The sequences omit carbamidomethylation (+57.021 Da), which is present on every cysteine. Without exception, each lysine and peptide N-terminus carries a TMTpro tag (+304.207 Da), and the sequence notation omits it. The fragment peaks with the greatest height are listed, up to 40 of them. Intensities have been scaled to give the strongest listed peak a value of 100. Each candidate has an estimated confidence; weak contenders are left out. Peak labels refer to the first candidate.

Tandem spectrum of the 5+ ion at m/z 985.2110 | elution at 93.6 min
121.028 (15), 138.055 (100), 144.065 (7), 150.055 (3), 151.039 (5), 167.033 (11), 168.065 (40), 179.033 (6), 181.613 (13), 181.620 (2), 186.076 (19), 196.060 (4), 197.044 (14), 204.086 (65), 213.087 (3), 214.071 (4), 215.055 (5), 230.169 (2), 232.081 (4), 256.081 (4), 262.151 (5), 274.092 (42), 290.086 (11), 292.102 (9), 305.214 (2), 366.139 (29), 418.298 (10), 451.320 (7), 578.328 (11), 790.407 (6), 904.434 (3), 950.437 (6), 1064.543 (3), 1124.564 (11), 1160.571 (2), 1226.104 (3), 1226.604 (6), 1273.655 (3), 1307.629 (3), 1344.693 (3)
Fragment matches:
y2+ +SR: 262.151
b1+ +L: 418.298
b2+ +C: 578.328
b4+ +PD: 790.407
b5+ +C: 950.437
b7+ +PL: 1160.571
b8+ +L: 1273.655
b9+ +A: 1344.693
ox HexNAc fragment: 138.055
ox HexNAc fragment: 144.065
ox HexNAc-2H2O: 168.065
ox HexNAc-H2O: 186.076
ox HexNAc: 204.086
ox NeuAc-H2O: 274.092
ox NeuGc-H2O: 290.086
ox NeuAc: 292.102
ox HexHexNAc: 366.139
Y1++: 1124.564
Y2++: 1226.104
internal PD: 213.087
cleaved tag: 305.214
Y2++ isotope: 1226.604
Candidate peptides:
1) LCPDCPLLAPLN(HexNAc5Hex6NeuAc2NeuGc1)DSR (0.90)
PTMs: an N-glycan of composition HexNAc5Hex6NeuAc2NeuGc1 on N12
Calculated monoisotopic mass: 4921.0356 Da
Precursor error: -3.4 ppm
Species: Bos taurus
Residues whose order the peaks leave open: P3-D4, P6-L7, P10-D13, S14-R15

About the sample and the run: The biological source of the sample is Homo sapiens. Urea lysis, reduction/alkylation, LysC/trypsin digestion, TMT16 labelling, pooling, Fe-NTA phosphopeptide enrichment, StageTip desalting; hrMS2 on Orbitrap Eclipse (flow-through fractionated by basic reverse phase for RTS-SPS-MS3). Sample details: strain: RPE1; material: cells; tmt mix: wild type and Cdh1 mutant, barasertib and untreated. Peptides were produced with trypsin as the protease. Mass spectrometer: Orbitrap Eclipse. Fragmentation method: HCD.